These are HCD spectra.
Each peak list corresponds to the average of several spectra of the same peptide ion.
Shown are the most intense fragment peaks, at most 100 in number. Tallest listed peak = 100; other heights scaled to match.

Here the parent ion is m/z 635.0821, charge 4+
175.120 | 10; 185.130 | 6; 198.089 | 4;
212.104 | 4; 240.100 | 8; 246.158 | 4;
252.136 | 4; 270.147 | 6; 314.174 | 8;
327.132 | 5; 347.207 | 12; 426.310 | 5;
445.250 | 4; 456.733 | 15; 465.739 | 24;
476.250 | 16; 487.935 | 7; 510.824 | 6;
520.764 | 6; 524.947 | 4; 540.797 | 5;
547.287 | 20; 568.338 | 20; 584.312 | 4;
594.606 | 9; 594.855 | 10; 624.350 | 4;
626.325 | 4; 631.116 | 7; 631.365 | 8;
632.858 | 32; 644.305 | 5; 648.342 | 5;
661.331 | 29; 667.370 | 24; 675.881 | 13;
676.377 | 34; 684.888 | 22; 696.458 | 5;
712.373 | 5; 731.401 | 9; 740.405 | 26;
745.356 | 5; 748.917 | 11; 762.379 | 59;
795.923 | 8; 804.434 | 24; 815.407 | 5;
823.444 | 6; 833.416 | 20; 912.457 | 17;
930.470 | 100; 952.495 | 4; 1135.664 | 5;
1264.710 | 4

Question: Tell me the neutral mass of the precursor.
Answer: Using (m/z − 1.00728) × 4, the mass is 2536.299 Da.

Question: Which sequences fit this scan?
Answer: ALKLNRPNIDESQQPATNAETAR
ID confidence: confident

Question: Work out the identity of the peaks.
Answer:
175.12 y1
185.13 b2
212.10 int. PN
246.16 y2
252.14 int. PAT-H2O
270.15 int. PAT
347.21 y3
426.31 b4
456.73 y9-H2O++
465.74 y9++
476.25 y4
510.82 b9++
520.76 y10-H2O++
547.29 y5
568.34 b10++
624.35 b11-NH3++
632.86 b11++
644.31 y6-NH3
661.33 y6
667.37 b12-H2O++
676.38 b12++
696.46 b6
731.40 b13-H2O++
740.41 b13++
745.36 y7-NH3
762.38 y7
795.92 b14-NH3++
804.43 b14++
815.41 y8-H2O
833.42 y8
912.46 y9-H2O
930.47 y9
1135.66 b10
1264.71 b11

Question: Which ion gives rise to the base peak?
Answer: The identity of the m/z 930.470 peak is y9: the last 9 residues (PATNAETAR), charge 1+.